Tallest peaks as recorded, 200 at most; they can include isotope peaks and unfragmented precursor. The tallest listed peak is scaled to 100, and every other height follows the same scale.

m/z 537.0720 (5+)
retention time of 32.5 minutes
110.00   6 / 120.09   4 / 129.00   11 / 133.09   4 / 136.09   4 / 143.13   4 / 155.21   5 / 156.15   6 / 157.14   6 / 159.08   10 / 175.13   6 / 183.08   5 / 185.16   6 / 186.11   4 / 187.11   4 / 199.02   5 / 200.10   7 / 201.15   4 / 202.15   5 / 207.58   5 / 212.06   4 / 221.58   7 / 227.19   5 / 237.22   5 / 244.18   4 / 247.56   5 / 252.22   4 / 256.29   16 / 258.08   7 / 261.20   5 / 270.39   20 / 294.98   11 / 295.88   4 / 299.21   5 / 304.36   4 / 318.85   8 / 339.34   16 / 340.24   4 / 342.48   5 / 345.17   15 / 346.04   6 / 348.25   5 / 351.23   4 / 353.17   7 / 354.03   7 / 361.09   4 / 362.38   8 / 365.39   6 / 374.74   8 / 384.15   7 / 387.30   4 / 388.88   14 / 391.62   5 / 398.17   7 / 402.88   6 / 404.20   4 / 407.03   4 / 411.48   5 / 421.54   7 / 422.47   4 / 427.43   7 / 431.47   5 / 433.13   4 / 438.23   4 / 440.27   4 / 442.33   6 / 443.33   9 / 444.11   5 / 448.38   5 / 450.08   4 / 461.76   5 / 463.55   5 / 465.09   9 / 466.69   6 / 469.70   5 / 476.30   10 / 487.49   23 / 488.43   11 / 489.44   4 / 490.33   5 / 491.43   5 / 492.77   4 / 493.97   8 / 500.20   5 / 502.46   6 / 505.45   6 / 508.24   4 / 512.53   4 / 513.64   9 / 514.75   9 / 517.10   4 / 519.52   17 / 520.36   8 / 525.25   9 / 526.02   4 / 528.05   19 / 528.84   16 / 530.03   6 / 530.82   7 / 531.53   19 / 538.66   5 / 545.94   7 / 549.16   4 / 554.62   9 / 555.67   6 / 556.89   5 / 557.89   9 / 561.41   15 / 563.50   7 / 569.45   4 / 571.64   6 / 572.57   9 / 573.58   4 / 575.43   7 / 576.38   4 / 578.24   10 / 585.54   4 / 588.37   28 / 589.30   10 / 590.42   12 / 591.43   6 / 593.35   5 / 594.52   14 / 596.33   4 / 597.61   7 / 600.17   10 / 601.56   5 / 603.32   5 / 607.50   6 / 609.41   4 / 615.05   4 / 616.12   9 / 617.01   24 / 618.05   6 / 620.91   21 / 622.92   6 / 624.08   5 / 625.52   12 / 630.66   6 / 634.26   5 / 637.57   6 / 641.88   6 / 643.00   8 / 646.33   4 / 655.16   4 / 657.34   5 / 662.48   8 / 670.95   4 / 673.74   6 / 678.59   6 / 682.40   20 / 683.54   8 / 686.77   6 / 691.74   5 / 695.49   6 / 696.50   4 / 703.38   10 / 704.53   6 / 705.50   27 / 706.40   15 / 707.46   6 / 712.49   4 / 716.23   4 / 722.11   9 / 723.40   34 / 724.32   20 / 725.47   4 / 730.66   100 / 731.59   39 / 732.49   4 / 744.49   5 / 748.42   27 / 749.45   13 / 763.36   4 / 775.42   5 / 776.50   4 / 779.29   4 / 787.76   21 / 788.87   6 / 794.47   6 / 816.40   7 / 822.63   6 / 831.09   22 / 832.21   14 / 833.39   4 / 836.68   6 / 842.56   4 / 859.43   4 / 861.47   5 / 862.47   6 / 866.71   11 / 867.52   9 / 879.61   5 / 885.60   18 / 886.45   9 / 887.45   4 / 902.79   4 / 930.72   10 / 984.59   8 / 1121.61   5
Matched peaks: 175.13 = y_1, 270.39 = b_5^2+, 345.17 = b_3, 362.38 = b_7^2+, 374.74 = y_7^2+, 442.33 = b_4, 443.33 = y_8^2+, 588.37 = y_6, 589.30 = y_6 13C, 625.52 = y_11^2+, 705.50 = b_7-18, 723.40 = b_7, 724.32 = b_7 13C, 730.66 = y_13^2+, 748.42 = y_7, 749.45 = y_7 13C, 787.76 = y_14^2+, 831.09 = y_15^2+, 866.71 = y_16^2+, 879.61 = b_9, 885.60 = y_8, 886.45 = y_8 13C, 930.72 = y_18^2+, 984.59 = y_9, 1121.61 = y_10
First choice: STRPPPSVGAASNPLQHVHC[+57.0215]PSAASR (99%)
Elemental formula: C112H181N39O36S; Calculated monoisotopic mass: 2680.3252 Da; Precursor error: -0.6 ppm; Matched intensity: 27%; From protein: Uncharacterized protein (TGME49_258090, S8GBZ2); Position in protein: 809-834; Taxon: Toxoplasma gondii; Order not shown by the fragments: S1-R3, P6-S7, P14-L15, P21-S25

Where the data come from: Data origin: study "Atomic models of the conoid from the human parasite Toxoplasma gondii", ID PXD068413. Sample organism: Toxoplasma gondii. The peptides result from digestion with trypsin. Which instrument? Orbitrap Eclipse. Fragment m/z values are accurate only to about 0.5.